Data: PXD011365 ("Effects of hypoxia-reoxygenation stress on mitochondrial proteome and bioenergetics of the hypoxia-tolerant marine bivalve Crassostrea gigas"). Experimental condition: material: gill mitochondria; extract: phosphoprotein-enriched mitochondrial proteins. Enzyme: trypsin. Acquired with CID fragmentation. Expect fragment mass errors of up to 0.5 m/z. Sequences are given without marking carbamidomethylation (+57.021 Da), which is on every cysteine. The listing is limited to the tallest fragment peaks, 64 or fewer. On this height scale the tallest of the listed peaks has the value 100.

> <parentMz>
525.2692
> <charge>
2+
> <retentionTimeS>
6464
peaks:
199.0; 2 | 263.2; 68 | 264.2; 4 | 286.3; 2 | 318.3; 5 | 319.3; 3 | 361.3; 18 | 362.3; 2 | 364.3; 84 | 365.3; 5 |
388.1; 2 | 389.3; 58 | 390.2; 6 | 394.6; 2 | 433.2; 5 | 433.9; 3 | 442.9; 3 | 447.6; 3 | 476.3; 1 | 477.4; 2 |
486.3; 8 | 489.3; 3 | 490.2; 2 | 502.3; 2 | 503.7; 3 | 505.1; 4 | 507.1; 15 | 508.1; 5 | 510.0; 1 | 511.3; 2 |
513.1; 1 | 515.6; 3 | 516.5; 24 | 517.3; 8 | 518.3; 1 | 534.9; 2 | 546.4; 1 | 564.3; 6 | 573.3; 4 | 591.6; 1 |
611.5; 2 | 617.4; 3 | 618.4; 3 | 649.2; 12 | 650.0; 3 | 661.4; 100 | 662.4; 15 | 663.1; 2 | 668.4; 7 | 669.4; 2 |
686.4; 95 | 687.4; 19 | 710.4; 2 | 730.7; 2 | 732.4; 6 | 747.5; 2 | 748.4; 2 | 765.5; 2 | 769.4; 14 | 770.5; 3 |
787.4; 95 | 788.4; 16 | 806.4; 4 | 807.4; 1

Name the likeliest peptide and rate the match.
{"GPYAPSITPF": 0.98}

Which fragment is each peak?
y2 at 263.2, y3 at 364.3, y5 at 564.3, y6 at 661.4, y7 at 732.4, b3 at 318.3, b4 at 389.3, b5 at 486.3, b6 at 573.3, b7 at 686.4, b8 at 787.4, b7-H2O at 668.4, b8-H2O at 769.4, a4 at 361.3, precursor-H2O 2+ at 516.5, y3 isotope at 365.3, b4 isotope at 390.2, y6 isotope at 662.4, b7-H2O isotope at 669.4, b7 isotope at 687.4, b8-H2O isotope at 770.5, b8 isotope at 788.4

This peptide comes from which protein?
Failed axon connections-like protein (A0A8W8KY14), residues 55 to 64 (shared; other genes: 8).

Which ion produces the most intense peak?
The ion observed at m/z 661.4 is y6. It represents the last 6 residues (PSITPF), charge 1+.